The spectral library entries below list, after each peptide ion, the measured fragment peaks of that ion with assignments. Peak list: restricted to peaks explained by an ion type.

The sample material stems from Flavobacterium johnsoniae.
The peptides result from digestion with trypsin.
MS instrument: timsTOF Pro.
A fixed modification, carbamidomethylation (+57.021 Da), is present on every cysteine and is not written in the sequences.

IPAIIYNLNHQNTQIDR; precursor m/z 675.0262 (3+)
282.183[15] (b3)
395.267[9] (b4)
506.253[4] (y8^2)
563.266[7] (y9^2)
575.322[4] (b10^2)
669.355[11] (precursor-NH3^3)
676.838[11] (y11^2)
746.378[4] (y6)
805.901[3] (y13-H2O^2)
871.461[8] (y14^2)
906.977[9] (y15^2)
1515.728[17] (y12)
1628.816[23] (y13)
1909.995[99] (y16)
2023.083[100] (precursor)
Probability correct: 99%